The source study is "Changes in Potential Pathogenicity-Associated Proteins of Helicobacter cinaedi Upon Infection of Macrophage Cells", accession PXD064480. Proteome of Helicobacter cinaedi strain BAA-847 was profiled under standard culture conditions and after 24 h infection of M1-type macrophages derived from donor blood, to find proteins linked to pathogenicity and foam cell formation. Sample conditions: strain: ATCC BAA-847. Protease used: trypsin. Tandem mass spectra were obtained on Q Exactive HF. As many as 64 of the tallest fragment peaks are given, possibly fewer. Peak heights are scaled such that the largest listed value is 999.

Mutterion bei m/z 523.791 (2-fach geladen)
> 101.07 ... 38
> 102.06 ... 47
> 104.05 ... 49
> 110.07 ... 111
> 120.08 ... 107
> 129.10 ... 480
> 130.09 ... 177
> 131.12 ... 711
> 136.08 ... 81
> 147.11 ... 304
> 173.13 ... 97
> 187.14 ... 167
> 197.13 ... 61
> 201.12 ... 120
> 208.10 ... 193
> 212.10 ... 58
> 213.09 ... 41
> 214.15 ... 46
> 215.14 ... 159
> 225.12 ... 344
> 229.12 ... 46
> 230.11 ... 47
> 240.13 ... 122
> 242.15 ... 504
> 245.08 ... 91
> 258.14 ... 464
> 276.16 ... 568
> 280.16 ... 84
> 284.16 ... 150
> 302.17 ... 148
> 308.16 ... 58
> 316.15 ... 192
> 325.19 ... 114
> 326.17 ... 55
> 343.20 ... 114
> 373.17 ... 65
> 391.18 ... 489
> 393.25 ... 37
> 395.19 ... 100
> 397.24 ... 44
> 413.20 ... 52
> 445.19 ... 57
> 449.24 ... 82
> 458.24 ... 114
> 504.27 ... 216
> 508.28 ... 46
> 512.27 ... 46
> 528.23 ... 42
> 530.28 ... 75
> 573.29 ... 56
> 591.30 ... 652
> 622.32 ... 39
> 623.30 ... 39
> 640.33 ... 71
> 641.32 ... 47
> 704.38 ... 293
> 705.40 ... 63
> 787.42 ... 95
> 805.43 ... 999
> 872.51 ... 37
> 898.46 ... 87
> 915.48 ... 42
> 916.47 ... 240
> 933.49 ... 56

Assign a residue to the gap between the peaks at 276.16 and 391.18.
The gap comes to 115.02. The residue that fits is aspartate (D), residue mass 115.03.

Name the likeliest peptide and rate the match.
LQTLSIDEK - firm, 99%

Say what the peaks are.
101.07 is imm(Q); 102.06 is imm(E); 129.10 is y1-H2O; 130.09 is y1-NH3; 147.11 is y1; 173.13 is internal LS-CO; 187.14 is internal TL-CO; 197.13 is internal TL-H2O; 201.12 is internal LS; 212.10 is internal QT-H2O; 214.15 is a2; 215.14 is internal TL; 225.12 is b2-NH3; 229.12 is internal ID; 230.11 is internal QT; 242.15 is b2; 245.08 is internal DE; 258.14 is y2-H2O; 276.16 is y2; 284.16 is internal TLS-H2O; 302.17 is internal TLS; 316.15 is internal SID; 325.19 is b3-H2O; 326.17 is b3-NH3; 343.20 is b3; 373.17 is y3-H2O; 391.18 is y3; 445.19 is internal SIDE; 458.24 is y8-H2O++; 504.27 is y4; 573.29 is y5-H2O; 591.30 is y5; 704.38 is y6; 787.42 is y7-H2O; 805.43 is y7; 915.48 is y8-H2O; 916.47 is y8-NH3; 933.49 is y8

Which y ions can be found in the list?
y1, y2, y3, y4, y5, y6, y7 and y8.

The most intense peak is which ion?
m/z: 805.43 | Ion: y7 | Description: the last 7 residues (TLSIDEK), charge 1+